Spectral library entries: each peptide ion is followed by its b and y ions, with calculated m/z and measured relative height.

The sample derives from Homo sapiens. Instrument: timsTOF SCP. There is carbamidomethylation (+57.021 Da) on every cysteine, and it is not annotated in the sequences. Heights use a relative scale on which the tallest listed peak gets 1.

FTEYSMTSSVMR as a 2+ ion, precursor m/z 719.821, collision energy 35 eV
249.123|0.619 "b2"
306.159|0.263 "y2"
378.166|0.625 "b3"
405.228|0.756 "y3"
492.260|0.421 "y4"
541.229|0.276 "b4"
579.292|0.401 "y5"
628.261|0.303 "b5"
680.340|1.000 "y6"
759.302|0.309 "b6"
811.380|0.540 "y7"
898.412|0.631 "y8"
1061.475|0.290 "y9"
1291.566|0.303 "y11"

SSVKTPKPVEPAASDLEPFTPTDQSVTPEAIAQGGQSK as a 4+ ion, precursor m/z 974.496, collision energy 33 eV
234.145|0.500 "y2"
402.235|0.641 "b4"
419.225|1.000 "y4"
476.246|0.603 "y5"
503.282|0.449 "b5"
527.301|0.961 "b10++"
543.283|0.987 "y11++"
593.807|0.269 "y12++"
604.305|0.897 "y6"
646.864|0.744 "b13++"
675.342|0.410 "y7"
788.426|0.359 "y8"
859.463|0.974 "y9"
868.957|0.820 "b17++"
907.450|0.231 "y18++"
917.483|0.564 "b18++"
1041.541|0.923 "b20++"
1053.594|0.269 "b10"
1080.034|0.885 "y21++"
1085.559|0.333 "y11"
1186.606|0.231 "y12"
1405.708|0.628 "b27++"
1518.756|0.115 "b29++"

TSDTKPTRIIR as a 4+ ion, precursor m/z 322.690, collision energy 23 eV
288.203|0.203 "y2"
329.722|1.000 "y5++"
378.248|0.386 "y6++"
401.287|0.203 "y3"
492.819|0.344 "y8++"
755.489|0.270 "y6"

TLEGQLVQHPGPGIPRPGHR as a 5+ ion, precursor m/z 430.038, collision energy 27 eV
312.178|0.222 "y2"
344.182|0.392 "b3"
369.199|0.364 "y3"
401.203|0.199 "b4"
445.259|0.369 "y8++"
466.252|0.364 "y4"
493.786|0.693 "y9++"
522.297|0.523 "y10++"
570.823|1.000 "y11++"
703.382|0.261 "y13++"
719.406|0.290 "y6"
752.916|0.494 "y14++"
869.473|0.301 "b8"
1043.586|0.068 "y10"

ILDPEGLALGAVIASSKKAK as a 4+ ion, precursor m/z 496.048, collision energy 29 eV
530.330|1.000 "y11++"
561.372|0.939 "y5"
625.319|0.939 "b6"
648.404|0.727 "y6"
719.441|0.500 "y7"
738.403|0.333 "b7"
832.525|0.651 "y8"

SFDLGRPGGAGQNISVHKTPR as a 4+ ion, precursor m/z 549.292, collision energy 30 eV
319.690|0.914 "y5++"
350.135|0.457 "b3"
369.224|0.759 "y6++"
373.219|0.388 "y3"
412.741|0.879 "y7++"
469.283|0.328 "y8++"
501.314|0.535 "y4"
638.373|1.000 "y5"
654.363|0.595 "y12++"
676.341|0.595 "b6"
711.384|0.078 "y14++"
737.442|0.466 "y6"
759.910|0.233 "y15++"
824.474|0.276 "y7"
830.416|0.371 "b8"
866.472|0.457 "y17++"

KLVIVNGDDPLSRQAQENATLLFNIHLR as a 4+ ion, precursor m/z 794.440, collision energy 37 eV
242.186|0.421 "b2"
269.677|0.532 "y4++"
288.203|0.322 "y2"
326.698|0.538 "y5++"
341.255|0.562 "b3"
400.232|0.170 "y6++"
420.253|0.351 "b8++"
425.262|0.503 "y3"
454.339|0.562 "b4"
456.774|0.363 "y7++"
513.316|0.450 "y8++"
526.293|0.421 "b10++"
538.346|0.556 "y4"
553.407|0.450 "b5"
563.840|0.304 "y9++"
652.389|0.357 "y5"
667.450|0.287 "b6"
768.431|0.368 "b14++"
799.457|1.000 "y6"
803.949|0.485 "b15++"
839.499|0.140 "b8"
867.979|0.187 "b16++"
912.541|0.562 "y7"
932.500|0.117 "b17++"
954.525|0.357 "b9"
989.521|0.918 "b18++"
1025.040|0.199 "b19++"
1025.625|0.310 "y8"
1051.578|0.181 "b10"
1075.564|0.485 "b20++"
1126.673|0.211 "y9"
1132.106|0.649 "b21++"